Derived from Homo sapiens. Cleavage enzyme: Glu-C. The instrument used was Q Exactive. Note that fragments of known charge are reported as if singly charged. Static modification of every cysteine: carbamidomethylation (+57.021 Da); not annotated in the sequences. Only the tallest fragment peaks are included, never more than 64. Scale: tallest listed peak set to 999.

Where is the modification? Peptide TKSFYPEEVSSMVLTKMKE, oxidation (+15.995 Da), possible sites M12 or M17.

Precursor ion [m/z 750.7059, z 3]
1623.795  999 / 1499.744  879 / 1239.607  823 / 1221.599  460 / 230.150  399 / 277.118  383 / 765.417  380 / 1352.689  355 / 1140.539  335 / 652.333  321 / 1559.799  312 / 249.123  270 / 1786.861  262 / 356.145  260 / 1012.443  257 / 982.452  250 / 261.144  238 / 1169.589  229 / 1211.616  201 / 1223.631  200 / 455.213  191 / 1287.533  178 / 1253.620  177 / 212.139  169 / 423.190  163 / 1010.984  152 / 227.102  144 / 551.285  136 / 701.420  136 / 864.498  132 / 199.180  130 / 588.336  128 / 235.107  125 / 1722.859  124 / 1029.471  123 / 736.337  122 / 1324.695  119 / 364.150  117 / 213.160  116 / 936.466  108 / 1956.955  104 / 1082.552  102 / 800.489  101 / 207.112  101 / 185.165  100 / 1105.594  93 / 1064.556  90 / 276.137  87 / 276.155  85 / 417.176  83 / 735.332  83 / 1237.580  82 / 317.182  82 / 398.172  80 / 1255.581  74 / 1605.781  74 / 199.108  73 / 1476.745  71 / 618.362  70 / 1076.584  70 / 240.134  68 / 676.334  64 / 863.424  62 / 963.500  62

Take y3 at 423.190, y5 at 652.333 and y6 at 765.417: this evidence fits M17 and not M12. The position is M17, as in TKSFYPEEVSSMVLTKM[Oxidation]KE.

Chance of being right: 99%
Peaks accounted for:
1623.795 → y14
230.150 → b2
765.417 → y6
652.333 → y5
1559.799 → y14-CH4SO
1786.861 → y15
356.145 → internal-PEE
982.452 → b8
1169.589 → y10
455.213 → internal-PEEV
212.139 → b2-H2O
423.190 → y3
1010.984 → y17^2
551.285 → y4
701.420 → y6-CH4SO
588.336 → y5-CH4SO
1722.859 → y15-CH4SO
1956.955 → b17-H2O
1082.552 → y9
800.489 → y7-CH4SO
1105.594 → y10-CH4SO
1064.556 → y9-H2O
276.155 → y2
1237.580 → b11-H2O
317.182 → b3
398.172 → internal-SFY
1255.581 → b11
1605.781 → y14-H2O